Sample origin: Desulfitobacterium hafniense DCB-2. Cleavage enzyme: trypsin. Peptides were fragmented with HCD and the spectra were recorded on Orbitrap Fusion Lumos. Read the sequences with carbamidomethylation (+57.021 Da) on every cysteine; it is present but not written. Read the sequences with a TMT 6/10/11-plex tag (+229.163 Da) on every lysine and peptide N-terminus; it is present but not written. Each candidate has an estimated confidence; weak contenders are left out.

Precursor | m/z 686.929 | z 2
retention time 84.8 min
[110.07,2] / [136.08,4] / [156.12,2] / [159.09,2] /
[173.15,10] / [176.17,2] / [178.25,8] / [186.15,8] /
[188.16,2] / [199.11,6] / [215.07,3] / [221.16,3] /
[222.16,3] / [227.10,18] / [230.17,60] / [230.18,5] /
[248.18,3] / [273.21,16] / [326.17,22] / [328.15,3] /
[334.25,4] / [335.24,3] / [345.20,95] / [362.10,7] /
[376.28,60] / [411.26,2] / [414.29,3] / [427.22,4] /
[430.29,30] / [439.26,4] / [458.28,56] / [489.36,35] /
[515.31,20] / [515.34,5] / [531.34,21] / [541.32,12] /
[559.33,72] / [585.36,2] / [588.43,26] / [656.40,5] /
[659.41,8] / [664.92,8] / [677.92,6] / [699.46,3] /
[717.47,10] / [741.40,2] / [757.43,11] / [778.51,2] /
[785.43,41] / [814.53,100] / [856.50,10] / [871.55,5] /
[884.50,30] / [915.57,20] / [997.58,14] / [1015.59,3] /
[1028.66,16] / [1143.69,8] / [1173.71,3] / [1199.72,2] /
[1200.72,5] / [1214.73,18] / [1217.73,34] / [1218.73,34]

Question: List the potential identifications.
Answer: DLTPEVIK
Confidence: near certain

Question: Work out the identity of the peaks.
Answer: 199.11 (internal TP) | 227.10 (internal PE) | 230.17 (cleaved tag) | 326.17 (internal PEV) | 328.15 (internal TPE) | 345.20 (b1) | 376.28 (y1) | 427.22 (internal TPEV) | 430.29 (a2) | 439.26 (internal PEVI) | 458.28 (b2) | 489.36 (y2) | 531.34 (a3) | 541.32 (b3-H2O) | 559.33 (b3) | 588.43 (y3) | 677.92 (prec-H2O++) | 699.46 (y4-H2O) | 717.47 (y4) | 757.43 (a5) | 785.43 (b5) | 814.53 (y5) | 856.50 (a6) | 884.50 (b6) | 915.57 (y6) | 997.58 (b7) | 1028.66 (y7)

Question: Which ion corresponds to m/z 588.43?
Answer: Peak at m/z 588.43, assigned y3: the last 3 residues (VIK), charge 1+.